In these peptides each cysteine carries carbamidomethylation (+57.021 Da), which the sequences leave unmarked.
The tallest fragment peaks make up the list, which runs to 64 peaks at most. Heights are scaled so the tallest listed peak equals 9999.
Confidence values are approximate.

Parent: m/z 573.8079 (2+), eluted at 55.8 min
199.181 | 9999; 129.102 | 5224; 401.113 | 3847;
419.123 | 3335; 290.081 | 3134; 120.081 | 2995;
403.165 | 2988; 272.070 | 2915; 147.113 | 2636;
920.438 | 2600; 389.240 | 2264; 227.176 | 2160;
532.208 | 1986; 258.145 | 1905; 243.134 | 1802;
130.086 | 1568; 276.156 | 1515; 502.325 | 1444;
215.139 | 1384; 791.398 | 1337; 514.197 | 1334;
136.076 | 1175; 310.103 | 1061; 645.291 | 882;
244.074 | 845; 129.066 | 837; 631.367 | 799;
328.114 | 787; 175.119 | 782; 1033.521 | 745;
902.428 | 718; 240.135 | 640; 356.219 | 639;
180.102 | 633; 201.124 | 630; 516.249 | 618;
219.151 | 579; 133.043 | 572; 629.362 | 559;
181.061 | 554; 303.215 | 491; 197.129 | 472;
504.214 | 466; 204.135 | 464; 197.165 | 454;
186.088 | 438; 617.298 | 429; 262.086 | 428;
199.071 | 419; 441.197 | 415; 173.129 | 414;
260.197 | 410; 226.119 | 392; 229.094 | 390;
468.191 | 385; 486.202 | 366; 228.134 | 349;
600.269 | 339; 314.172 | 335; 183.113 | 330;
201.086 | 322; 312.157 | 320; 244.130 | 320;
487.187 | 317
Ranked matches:
1. IIECELLEK 99%
Precursor error: +0.9 ppm | Intensity explained: 61% | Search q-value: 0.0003 | Measured neutral mass: 1145.601 Da | Residues whose order the peaks leave open: none
Fragment annotation: {"129.102": "y1-H2O", "130.086": "y1-NH3", "133.043": "immonium C(cam)", "147.113": "y1", "199.181": "a2", "227.176": "b2", "258.145": "y2-H2O", "276.156": "y2", "356.219": "b3", "389.240": "y3", "401.113": "int. ECE-H2O", "403.165": "int. IEC", "419.123": "int. ECE", "502.325": "y4", "516.249": "b4", "532.208": "int. IECE", "617.298": "a5", "631.367": "y5", "645.291": "b5", "791.398": "y6", "902.428": "y7-H2O", "920.438": "y7", "1033.521": "y8"}

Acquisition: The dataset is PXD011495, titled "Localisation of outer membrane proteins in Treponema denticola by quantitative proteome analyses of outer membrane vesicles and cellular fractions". organism=Treponema denticola ATCC 35405. The sample: strain: ATCC 35405. Proteolysis: trypsin. Recorded with HCD fragmentation (instrument: Q Exactive).